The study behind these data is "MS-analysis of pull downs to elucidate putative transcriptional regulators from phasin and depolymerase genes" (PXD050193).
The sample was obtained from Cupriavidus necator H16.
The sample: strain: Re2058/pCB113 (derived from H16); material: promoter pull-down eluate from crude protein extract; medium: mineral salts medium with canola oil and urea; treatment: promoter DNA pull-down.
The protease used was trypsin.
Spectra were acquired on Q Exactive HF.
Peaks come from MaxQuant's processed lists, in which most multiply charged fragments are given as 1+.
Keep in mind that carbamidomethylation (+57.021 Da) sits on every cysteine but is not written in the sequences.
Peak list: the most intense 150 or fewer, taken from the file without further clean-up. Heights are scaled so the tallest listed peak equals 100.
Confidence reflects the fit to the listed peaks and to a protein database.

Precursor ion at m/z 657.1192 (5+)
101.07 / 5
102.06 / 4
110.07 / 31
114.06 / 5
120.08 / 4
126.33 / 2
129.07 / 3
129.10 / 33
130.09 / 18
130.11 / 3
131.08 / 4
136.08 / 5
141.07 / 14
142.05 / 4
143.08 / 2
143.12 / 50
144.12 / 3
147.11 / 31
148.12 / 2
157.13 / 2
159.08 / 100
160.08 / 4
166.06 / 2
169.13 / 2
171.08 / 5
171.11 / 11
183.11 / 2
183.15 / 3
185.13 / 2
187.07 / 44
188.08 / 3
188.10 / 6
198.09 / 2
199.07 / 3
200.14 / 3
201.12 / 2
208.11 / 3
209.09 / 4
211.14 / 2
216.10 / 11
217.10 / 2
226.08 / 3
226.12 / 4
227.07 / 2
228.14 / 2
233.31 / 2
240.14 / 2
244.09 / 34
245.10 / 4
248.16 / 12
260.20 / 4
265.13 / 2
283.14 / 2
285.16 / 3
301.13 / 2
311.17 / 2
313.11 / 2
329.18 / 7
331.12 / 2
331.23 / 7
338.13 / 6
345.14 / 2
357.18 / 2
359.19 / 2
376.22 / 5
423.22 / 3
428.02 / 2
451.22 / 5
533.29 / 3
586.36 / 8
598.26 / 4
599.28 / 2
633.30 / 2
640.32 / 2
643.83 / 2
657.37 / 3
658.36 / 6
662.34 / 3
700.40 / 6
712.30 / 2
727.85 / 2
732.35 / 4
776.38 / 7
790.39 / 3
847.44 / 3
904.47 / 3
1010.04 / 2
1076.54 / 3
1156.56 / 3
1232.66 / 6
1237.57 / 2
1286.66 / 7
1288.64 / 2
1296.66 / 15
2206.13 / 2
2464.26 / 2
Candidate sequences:
* DAGINTDQVHYLNAHGTSTPLGDKNESDAIK (confidence 0.90)
PTMs: none
Calculated monoisotopic mass: 3280.5596 Da
Matched intensity: 70%
Backbone bonds with an ion: 10 of 30
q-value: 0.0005
What each peak is: 159.08 a(2), 143.12 internal-GI-CO, 187.07 b(2), 244.09 b(3), 129.10 y(1)-H2O, 110.07 imm(H), 147.11 y(1), 130.09 y(1)-NH3, 171.11 internal-GI, 216.10 a(3), 776.38 y(7), 331.23 y(3), 329.18 a(4), 1286.66 y(12), 136.08 imm(Y), 101.07 imm(Q), 102.06 imm(E), 245.10 b(3) isotope, 160.08 a(2) isotope, 260.20 y(2), 130.11 y(1)-H2O isotope, 200.14 internal-IN-CO, 129.07 internal-AG, 183.15 internal-PL-CO, 226.08 b(3)-H2O, 188.08 b(2) isotope, 144.12 internal-GI-CO isotope, 285.16 internal-GIN, 662.34 y(6), 533.29 y(5), 643.83 y(12)++, 148.12 y(1) isotope, 357.18 b(4), 228.14 internal-IN, 331.12 internal-NTD, 217.10 a(3) isotope, 301.13 internal-HY, 211.14 internal-PL, 313.11 internal-NTD-H2O, 185.13 internal-AI, 345.14 internal-TDQ, 157.13 internal-AI-CO